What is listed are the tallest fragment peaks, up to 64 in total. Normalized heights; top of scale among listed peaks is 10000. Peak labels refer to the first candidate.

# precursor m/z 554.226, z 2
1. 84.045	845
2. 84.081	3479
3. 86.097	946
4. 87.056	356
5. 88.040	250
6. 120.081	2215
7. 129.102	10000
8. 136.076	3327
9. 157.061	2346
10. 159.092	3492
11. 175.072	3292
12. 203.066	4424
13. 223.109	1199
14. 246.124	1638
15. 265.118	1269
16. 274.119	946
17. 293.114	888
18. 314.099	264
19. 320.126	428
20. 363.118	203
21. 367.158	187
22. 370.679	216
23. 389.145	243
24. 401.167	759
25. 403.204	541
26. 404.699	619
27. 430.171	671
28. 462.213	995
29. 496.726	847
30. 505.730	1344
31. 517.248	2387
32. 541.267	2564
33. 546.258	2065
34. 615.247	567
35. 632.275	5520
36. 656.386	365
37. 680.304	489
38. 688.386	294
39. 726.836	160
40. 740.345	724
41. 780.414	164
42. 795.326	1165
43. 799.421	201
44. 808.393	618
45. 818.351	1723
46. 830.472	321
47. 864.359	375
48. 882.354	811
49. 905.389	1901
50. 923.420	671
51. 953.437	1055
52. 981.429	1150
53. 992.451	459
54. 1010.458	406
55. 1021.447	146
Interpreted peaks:
y3 +NNR	403.204
y4 +N	517.248
y5 +D	632.275
y6 +W	818.351
y7 +S	905.389
b2 +SD	203.066
y5-NH3	615.247
y6-NH3^2	401.167
a2	175.072
int(DSW)	389.145
immonium N	87.056
immonium D	88.040
immonium W	159.092
Best match: SDSWDNNNR
Confidence: 99%
Modified residues: none
Monoisotopic mass: 1106.4377 Da
Explained intensity: 34%
Bond coverage: 5 of 8
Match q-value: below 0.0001
Protein: Trinucleotide repeat-containing gene 6B protein (Tnrc6b, Q8BKI2)
Location: 507-515
Protein's organism: Mus musculus
Residues the ladder does not order: S1-D2, N7-R9

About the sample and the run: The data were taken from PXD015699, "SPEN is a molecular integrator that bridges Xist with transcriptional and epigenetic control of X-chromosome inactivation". Organism(s): Mus musculus. Recorded for this sample: material: nuclear extract; extract: GFP-trap immunoprecipitate. Digestion of the proteins employed trypsin. Instrument: Q Exactive HF-X (fragmentation by HCD).